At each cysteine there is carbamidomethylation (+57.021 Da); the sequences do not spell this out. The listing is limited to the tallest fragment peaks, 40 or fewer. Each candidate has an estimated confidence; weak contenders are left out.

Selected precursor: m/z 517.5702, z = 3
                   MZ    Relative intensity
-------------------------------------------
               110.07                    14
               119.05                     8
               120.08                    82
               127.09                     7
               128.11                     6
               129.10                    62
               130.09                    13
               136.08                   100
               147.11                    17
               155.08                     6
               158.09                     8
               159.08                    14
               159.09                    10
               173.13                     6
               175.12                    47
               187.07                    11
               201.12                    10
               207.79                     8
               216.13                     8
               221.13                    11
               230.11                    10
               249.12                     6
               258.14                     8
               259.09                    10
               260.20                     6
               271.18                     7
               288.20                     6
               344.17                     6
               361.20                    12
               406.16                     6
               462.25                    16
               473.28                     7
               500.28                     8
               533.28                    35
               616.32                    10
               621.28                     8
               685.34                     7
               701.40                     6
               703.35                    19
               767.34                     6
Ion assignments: 175.12 is y1 +R; 361.20 is y2 +W; 462.25 is y3 +T; 533.28 is y4 +A; 767.34 is y6 +SM[+15.9949]; 216.13 is b2 +SK; 621.28 is b5 +EEF; 158.09 is y1-NH3; 344.17 is y2-NH3; 258.14 is y4-H2O^2; 616.32 is y5-CH4SO; 703.35 is y6-CH4SO; 259.09 is internal EE; 406.16 is internal EEF; 120.08 is immonium F; 136.08 is immonium Y; 159.09 is immonium W
Sequence: SKEEFYSM[+15.9949]ATWR
Chance of being right: 0.99
Mods: oxidation on M8; Formula: C69H99N17O22S; Theoretical neutral mass: 1549.6871 Da; Matched intensity: 60%; Bond coverage: 7 of 11; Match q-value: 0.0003; Protein: Villin-like protein (VILL, O15195); Location: 834-845

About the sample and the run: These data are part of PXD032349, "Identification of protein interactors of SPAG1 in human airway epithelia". Material from Homo sapiens was analysed. The proteins were cleaved with trypsin. Fragment spectra were generated by HCD and measured on Q Exactive HF.